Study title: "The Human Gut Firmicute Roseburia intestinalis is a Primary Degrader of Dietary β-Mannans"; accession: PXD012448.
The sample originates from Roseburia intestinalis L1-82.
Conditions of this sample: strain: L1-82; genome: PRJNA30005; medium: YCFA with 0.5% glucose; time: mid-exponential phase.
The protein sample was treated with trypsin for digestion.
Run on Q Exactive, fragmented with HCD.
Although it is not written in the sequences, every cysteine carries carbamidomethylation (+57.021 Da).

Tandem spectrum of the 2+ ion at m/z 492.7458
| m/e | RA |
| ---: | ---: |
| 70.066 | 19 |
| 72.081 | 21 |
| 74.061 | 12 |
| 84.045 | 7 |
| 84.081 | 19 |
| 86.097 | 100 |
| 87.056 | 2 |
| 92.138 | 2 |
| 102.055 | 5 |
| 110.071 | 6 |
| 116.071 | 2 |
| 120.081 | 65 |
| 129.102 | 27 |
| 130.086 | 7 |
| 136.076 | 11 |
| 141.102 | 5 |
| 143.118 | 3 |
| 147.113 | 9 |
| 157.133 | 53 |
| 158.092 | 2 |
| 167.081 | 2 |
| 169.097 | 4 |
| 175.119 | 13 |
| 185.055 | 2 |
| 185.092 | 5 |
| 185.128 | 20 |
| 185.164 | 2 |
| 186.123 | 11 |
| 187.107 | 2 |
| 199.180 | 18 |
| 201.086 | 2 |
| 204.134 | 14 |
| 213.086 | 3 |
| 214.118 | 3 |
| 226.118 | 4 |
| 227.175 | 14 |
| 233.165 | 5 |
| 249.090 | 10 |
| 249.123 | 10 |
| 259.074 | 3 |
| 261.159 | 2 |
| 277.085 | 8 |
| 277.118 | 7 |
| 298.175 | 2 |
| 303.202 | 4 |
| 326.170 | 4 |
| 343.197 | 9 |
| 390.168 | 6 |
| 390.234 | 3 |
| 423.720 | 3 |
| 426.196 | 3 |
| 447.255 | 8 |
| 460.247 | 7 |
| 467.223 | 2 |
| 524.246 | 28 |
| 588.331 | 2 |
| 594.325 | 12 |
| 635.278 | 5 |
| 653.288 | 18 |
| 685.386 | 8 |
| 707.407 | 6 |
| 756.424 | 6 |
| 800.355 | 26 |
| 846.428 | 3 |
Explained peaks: {"84.05": "immonium E-H2O", "86.10": "immonium L/I", "102.06": "immonium E", "120.08": "immonium F", "136.08": "immonium Y", "157.13": "a(2)", "158.09": "y(1)-NH3", "175.12": "y(1)", "185.13": "b(2)", "233.17": "LF-CO internal", "249.12": "FE-CO internal", "261.16": "LF internal", "277.12": "FE internal", "467.22": "y(3)", "524.25": "y(4)", "635.28": "y(5)-H2O", "653.29": "y(5)", "800.36": "y(6)"}
Peptide call: ALFEGYER [fairly high, 95%]
Formula: C45H65N11O14; Error: +5.9 ppm; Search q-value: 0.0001; Source protein: GGGtGRT protein (RIL182_01792, C7GFG3); Protein's organism: Roseburia intestinalis; Neutral mass: 983.477 Da; Residues whose order the peaks leave open: A1-L2, Y6-E7
Probably mixed in: M[Oxidation]ELFGSVGK/2 at m/z 492.25, with y(1) 147.11, y(2) 204.13, b(2) 277.09, y(3) 303.20, b(3) 390.17, y(4) 390.23, y(5) 447.26, y(6) 594.33, y(7) 707.41